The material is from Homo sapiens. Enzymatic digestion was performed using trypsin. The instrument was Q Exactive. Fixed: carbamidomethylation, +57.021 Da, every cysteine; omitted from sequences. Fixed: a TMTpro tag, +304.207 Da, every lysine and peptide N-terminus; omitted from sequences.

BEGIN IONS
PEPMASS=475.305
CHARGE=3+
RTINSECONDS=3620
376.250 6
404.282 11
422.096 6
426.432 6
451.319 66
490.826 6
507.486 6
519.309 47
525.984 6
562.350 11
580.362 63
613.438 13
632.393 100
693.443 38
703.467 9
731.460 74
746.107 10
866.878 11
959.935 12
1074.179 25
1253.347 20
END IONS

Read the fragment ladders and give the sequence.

The precursor is at m/z 475.305, its charge is 3+, and its neutral mass is 1422.893 Da.

Reading the y ions from the C-terminus, with water plus a proton (19.018) as the start:
y1 451.319: +432.301 = K(+304.21)
y2 580.362: +129.043 = E
y3 693.443: +113.081 = L/I
MH+ exceeds the last y ion by 730.46, corresponding to a gap of unknown composition

The b series is read from the N-terminus and starts from a proton (1.007):
b1 404.282: +403.275 = V with the terminal +304.21
b2 519.309: +115.027 = D
b3 632.393: +113.084 = L/I
b4 731.460: +99.067 = V
(MH+ - H2O) less the final b ion: 674.43 = a gap of unknown composition

Result: VDLVLEK, 1422.894 Da (calculated). The ladders do not distinguish L from I.

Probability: 99%
Fragment ions: b1 at 404.282; y1 at 451.319; b2 at 519.309; y2-H2O at 562.350; y2 at 580.362; b3 at 632.393; y3 at 693.443; a4 at 703.467; b4 at 731.460